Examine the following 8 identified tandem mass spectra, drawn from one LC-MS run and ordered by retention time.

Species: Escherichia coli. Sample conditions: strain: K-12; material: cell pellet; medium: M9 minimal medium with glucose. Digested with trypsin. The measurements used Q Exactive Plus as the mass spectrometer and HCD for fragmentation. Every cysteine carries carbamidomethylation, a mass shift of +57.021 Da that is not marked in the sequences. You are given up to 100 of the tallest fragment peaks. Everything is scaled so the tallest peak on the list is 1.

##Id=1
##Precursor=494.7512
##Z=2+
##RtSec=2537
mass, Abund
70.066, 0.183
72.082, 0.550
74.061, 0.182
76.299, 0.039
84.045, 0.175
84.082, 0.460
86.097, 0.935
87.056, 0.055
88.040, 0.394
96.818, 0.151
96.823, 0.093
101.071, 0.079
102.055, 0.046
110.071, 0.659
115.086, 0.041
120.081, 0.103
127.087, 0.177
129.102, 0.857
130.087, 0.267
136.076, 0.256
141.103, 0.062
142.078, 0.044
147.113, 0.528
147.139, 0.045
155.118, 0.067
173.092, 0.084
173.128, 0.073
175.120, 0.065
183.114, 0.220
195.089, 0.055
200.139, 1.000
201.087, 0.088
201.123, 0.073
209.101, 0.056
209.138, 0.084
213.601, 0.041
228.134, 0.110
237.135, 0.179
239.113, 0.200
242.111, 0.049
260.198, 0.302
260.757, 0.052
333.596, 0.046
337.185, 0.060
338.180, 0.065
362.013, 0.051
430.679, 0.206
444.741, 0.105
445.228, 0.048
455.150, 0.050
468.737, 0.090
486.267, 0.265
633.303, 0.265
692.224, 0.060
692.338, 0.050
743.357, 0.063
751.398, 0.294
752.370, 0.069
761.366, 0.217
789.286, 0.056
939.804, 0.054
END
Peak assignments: 84.045 imm(E-H2O) | 84.082 imm(K-NH3) | 86.097 imm(L/I) | 87.056 a1+ | 88.040 imm(D) | 101.071 imm(Q) | 102.055 imm(E) | 129.102 y1-H2O+ | 130.087 y1-NH3+ | 147.113 y1+ | 200.139 a2+ | 228.134 b2+ | 260.198 y2+ | 338.180 b3-H2O+ | 633.303 y5+ | 743.357 y6-H2O+ | 761.366 y6+
Match: NLQEEDIK
Chance of being right: 0.95
Elemental formula: C41H69N11O17
Intensity explained: 52%

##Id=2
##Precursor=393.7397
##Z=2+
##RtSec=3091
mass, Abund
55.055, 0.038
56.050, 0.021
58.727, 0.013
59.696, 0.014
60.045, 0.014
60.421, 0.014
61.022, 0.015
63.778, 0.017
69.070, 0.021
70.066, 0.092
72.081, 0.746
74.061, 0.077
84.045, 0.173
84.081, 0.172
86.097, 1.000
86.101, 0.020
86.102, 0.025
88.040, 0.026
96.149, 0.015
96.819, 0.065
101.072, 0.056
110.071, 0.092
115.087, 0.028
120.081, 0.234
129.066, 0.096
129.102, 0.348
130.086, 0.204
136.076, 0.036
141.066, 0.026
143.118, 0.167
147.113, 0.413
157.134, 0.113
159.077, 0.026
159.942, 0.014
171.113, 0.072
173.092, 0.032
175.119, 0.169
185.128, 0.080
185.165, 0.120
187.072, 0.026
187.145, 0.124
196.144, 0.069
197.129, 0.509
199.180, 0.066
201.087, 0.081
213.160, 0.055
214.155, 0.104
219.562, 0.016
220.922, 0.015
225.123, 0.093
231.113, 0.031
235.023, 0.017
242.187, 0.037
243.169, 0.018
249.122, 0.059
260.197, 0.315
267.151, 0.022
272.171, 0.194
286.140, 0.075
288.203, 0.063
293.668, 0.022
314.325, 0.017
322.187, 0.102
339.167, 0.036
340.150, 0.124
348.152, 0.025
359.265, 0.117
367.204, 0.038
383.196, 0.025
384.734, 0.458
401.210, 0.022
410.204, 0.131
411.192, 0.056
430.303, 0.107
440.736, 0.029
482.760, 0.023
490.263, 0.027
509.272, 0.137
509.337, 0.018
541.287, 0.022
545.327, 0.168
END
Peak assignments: 72.081 imm(V) | 84.045 imm(Q-NH3) | 84.081 imm(K-NH3) | 86.097 imm(L/I) | 88.040 imm(D) | 101.072 a1+ | 129.102 y1-H2O+ | 130.086 y1-NH3+ | 143.118 AV-CO internal | 147.113 y1+ | 159.077 DA-CO internal | 171.113 AV internal | 185.165 VL-CO internal | 187.072 DA internal | 213.160 VL internal | 214.155 a2+ | 225.123 b2-NH3+ | 242.187 y2-H2O+ | 243.169 y2-NH3+ | 260.197 y2+ | 286.140 DAV internal | 339.167 b3-H2O+ | 340.150 b3-NH3+ | 359.265 y3+ | 384.734 parent-H2O++ | 410.204 b4-H2O+ | 411.192 b4-NH3+ | 430.303 y4+ | 509.272 b5-H2O+ | 545.327 y5+
Match: QIDAVLK
Chance of being right: 0.99
Elemental formula: C35H63N9O11
Intensity explained: 65%

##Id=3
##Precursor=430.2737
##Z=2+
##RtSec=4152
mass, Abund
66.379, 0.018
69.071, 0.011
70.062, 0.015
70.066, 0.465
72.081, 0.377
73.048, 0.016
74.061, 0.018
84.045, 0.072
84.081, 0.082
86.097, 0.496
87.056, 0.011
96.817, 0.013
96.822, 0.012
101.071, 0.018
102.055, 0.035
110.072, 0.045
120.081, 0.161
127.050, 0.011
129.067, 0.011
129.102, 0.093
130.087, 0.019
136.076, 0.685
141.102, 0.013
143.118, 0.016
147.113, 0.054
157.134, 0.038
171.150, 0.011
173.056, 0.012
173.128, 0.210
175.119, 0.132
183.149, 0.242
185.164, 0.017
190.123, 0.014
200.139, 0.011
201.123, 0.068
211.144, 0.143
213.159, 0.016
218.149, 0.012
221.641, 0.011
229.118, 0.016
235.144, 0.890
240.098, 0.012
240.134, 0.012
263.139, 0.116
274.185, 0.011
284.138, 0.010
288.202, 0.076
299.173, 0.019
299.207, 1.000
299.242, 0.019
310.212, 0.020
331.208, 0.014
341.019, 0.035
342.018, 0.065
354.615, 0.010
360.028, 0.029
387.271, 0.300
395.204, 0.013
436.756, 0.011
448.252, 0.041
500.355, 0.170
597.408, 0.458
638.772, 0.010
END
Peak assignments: 70.066 imm(P) | 72.081 imm(V) | 86.097 imm(L/I) | 136.076 imm(Y) | 175.119 y1+ | 183.149 PL-CO internal | 185.164 LV-CO internal | 211.144 PL internal | 213.159 LV internal | 235.144 a2+ | 263.139 b2+ | 288.202 y2+ | 299.207 y5++ | 310.212 VPL internal | 387.271 y3+ | 500.355 y4+ | 597.408 y5+
Match: YVPLVLR
Chance of being right: 0.90
Elemental formula: C42H70N10O9
Intensity explained: 79%

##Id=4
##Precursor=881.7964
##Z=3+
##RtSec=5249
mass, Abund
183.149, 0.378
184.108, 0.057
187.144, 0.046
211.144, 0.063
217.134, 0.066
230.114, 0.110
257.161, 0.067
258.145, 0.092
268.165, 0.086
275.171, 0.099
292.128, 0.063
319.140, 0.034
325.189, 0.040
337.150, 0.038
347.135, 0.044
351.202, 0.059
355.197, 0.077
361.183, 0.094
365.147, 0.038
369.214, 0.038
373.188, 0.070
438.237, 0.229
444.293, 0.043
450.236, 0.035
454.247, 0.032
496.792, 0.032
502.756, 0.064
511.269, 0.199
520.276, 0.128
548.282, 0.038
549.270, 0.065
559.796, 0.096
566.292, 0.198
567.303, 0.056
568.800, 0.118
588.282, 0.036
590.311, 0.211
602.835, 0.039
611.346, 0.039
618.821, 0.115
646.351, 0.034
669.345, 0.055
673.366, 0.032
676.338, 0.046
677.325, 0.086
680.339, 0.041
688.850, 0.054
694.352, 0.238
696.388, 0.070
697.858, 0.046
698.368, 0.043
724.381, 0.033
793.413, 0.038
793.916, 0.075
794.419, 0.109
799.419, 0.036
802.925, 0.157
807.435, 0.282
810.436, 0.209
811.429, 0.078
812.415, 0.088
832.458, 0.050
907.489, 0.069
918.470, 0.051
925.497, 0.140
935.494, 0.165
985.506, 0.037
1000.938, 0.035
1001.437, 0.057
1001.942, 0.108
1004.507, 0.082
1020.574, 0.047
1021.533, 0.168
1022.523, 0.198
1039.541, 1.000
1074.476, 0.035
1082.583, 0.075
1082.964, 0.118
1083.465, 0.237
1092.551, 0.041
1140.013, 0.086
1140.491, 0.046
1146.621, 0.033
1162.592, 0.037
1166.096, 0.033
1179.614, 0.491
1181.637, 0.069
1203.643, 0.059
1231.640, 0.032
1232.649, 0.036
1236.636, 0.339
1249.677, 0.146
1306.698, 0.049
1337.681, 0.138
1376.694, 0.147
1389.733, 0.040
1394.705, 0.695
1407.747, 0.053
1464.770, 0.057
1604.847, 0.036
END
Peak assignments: 183.149 PI-CO internal | 211.144 PI internal | 230.114 b3+ | 257.161 y2-H2O+ | 258.145 y2-NH3+ | 268.165 PIG internal | 275.171 y2+ | 292.128 QY internal | 325.189 LNP internal | 355.197 PEK internal | 369.214 PIGT internal | 373.188 PFQ internal | 438.237 y3+ | 454.247 b9-H2O++ | 511.269 b10-H2O++ | 520.276 b10++ | 548.282 y4-H2O+ | 549.270 y4-NH3+ | 559.796 b11-H2O++ | 566.292 y4+ | 568.800 b11++ | 590.311 y9++ | 618.821 y10++ | 669.345 y11++ | 677.325 y5-NH3+ | 688.850 y12-H2O++ | 694.352 y5+ | 696.388 PEKLDL internal | 697.858 y12++ | 724.381 b15-NH3++ | 793.916 y14-H2O++ | 794.419 y14-H2O++ iso1 | 802.925 y14++ | 807.435 y6+ | 812.415 b8+ | 907.489 b9-H2O+ | 918.470 y7-NH3+ | 925.497 b9+ | 935.494 y7+ | 1021.533 b10-H2O+ | 1022.523 b10-NH3+ | 1039.541 b10+ | 1162.592 y9-NH3+ | 1179.614 y9+ | 1232.649 b12-NH3+ | 1236.636 y10+ | 1249.677 b12+ | 1306.698 b13+ | 1337.681 y11+ | 1376.694 y12-H2O+ | 1389.733 b14-H2O+ | 1394.705 y12+ | 1407.747 b14+ | 1464.770 b15+ | 1604.847 y14+
Match: AGTPEKLDLNPIGTGPFQLQQYQK
Chance of being right: 0.99
Elemental formula: C119H187N31O37
Intensity explained: 75%

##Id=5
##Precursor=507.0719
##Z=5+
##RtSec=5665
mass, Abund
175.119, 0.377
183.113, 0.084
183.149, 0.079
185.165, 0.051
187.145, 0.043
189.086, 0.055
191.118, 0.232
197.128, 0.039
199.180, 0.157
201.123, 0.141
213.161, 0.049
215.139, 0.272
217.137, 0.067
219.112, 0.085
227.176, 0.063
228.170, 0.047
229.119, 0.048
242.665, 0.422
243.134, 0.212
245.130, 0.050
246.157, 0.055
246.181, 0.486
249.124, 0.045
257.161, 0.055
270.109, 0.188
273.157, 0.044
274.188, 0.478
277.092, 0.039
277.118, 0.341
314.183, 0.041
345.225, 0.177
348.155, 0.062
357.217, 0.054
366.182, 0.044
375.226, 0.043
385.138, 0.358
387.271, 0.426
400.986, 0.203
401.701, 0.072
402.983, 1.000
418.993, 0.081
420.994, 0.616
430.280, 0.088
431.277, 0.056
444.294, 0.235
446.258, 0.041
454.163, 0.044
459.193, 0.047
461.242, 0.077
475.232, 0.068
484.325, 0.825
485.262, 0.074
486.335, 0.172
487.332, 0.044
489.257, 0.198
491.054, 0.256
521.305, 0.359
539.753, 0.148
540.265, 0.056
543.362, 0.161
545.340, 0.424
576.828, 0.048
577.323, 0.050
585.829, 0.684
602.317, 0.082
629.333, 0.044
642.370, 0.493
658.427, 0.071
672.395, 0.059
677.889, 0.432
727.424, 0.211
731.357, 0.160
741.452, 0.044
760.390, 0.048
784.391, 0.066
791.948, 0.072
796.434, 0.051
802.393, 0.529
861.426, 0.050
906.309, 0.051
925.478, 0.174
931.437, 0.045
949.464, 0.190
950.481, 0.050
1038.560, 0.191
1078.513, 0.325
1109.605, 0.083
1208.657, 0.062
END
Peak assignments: 228.170 y2-H2O+ | 246.181 y2+ | 273.157 b3+ | 348.155 EAF internal | 357.217 y3-H2O+ | 366.182 b7++ | 375.226 y3+ | 401.701 b8++ | 461.242 LEAF internal | 475.232 b9++ | 521.305 y9++ | 539.753 b10++ | 576.828 y10-H2O++ | 577.323 y15+++ | 585.829 y10++ | 602.317 b6+ | 642.370 y11++ | 672.395 y6+ | 677.889 y12++ | 727.424 y13++ | 731.357 b7+ | 784.391 b8-H2O+ | 791.948 y14++ | 796.434 y21+++ | 802.393 b8+ | 949.464 b9+ | 1078.513 b10+
Match: SGKSELEAFEVALENVRPTVEVK
Chance of being right: 0.99
Elemental formula: C111H183N29O38
Intensity explained: 33%

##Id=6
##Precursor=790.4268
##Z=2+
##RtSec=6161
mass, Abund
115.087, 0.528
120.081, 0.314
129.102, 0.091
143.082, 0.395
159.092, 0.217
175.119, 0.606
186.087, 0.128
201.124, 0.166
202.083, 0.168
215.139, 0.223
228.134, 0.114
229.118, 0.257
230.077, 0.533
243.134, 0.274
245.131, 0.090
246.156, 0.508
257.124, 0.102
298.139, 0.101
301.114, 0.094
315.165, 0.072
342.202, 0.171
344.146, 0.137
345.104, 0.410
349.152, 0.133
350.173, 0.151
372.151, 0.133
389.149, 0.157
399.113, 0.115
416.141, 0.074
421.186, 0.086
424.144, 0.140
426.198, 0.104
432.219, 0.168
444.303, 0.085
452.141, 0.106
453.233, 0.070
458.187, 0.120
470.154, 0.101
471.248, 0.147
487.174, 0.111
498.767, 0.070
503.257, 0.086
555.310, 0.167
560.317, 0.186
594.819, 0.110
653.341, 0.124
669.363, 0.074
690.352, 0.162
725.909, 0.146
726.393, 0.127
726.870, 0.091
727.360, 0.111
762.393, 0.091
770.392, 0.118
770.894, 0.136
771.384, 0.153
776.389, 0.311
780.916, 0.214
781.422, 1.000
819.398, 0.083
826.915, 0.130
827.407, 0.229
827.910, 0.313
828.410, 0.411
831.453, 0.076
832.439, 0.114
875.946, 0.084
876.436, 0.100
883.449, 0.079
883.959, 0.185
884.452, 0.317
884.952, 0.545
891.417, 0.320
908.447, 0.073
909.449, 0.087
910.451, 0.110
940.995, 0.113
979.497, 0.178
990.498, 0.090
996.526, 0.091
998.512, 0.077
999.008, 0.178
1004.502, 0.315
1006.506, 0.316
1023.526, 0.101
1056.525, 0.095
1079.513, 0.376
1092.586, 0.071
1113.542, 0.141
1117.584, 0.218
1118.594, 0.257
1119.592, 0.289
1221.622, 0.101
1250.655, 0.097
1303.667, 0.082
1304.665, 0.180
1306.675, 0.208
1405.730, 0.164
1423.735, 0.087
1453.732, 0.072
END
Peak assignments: 120.081 imm(F) | 175.119 y1+ | 215.139 a2+ | 243.134 b2+ | 342.202 b3+ | 444.303 y3+ | 453.233 b4-H2O+ | 471.248 b4+ | 498.767 y7++ | 555.310 y8++ | 669.363 y10++ | 725.909 y11++ | 781.422 parent-H2O++ | 831.453 y6-H2O+ | 832.439 y6-NH3+ | 979.497 y7-NH3+ | 996.526 y7+ | 1092.586 y8-NH3+ | 1221.622 y9-NH3+ | 1405.730 b11+
Match: ELVELFFEEIRR
Chance of being right: 0.99
Elemental formula: C73H114N18O21
Intensity explained: 23%

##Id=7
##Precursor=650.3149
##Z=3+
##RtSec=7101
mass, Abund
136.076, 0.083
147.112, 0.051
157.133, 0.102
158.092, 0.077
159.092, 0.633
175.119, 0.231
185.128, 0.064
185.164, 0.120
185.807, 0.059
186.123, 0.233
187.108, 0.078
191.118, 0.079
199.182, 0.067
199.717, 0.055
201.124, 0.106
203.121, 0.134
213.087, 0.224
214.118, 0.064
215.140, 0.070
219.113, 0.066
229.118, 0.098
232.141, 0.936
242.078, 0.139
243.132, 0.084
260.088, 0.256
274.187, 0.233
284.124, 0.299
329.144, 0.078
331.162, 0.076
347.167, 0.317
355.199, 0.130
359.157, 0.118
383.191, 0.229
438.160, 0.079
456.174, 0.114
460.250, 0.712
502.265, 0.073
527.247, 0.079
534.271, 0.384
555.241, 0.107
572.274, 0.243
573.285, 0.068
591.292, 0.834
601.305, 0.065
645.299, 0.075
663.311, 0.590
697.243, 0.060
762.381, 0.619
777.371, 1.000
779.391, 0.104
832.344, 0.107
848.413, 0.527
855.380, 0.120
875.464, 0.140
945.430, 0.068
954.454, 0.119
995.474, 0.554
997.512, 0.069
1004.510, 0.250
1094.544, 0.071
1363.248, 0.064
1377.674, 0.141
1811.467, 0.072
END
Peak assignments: 158.092 y1-NH3+ | 159.092 imm(W) | 175.119 y1+ | 186.123 VN-CO internal | 191.118 FA-CO internal | 201.124 LD-CO internal | 213.087 PD internal | 214.118 VN internal | 219.113 FA internal | 229.118 LD internal | 232.141 y2+ | 242.078 b3-H2O+ | 260.088 b3+ | 284.124 PDA internal | 329.144 DVN internal | 331.162 a4+ | 347.167 y3+ | 359.157 b4+ | 383.191 VPDA internal | 456.174 b5-NH3+ | 460.250 y4+ | 555.241 b6-NH3+ | 572.274 b6+ | 573.285 y5-H2O+ | 591.292 y5+ | 777.371 y6+ | 848.413 y7+ | 855.380 b9+ | 954.454 b10+ | 995.474 y8+ | 1094.544 y9+ | 1377.674 y12+
Match: GSDVNVPDAVFAWMLDGR
Chance of being right: 0.99
Elemental formula: C86H129N23O27S
Intensity explained: 68%

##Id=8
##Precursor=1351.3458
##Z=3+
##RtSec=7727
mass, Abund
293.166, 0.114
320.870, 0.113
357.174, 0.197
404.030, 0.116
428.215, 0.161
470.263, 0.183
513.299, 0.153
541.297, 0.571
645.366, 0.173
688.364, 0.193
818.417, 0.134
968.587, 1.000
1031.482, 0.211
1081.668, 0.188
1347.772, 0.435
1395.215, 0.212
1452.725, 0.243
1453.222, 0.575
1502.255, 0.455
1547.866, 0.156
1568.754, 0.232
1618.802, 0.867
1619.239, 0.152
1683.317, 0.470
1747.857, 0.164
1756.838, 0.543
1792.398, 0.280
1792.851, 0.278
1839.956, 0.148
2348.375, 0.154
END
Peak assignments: 357.174 b4+ | 470.263 b5+ | 513.299 a6+ | 541.297 b6+ | 645.366 y6+ | 688.364 b7+ | 968.587 y9+ | 1031.482 b10-H2O+ | 1081.668 y10+ | 1347.772 y12+ | 1395.215 y25++ | 1452.725 y26++ | 1453.222 y26++ iso1 | 1502.255 y27++ | 1547.866 y14+ | 1747.857 y31-NH3++
Match: AGVELAFETMVDSGIIEESAYYESLHELPLIANTIAR
Chance of being right: 0.90
Elemental formula: C181H283N43O60S
Intensity explained: 58%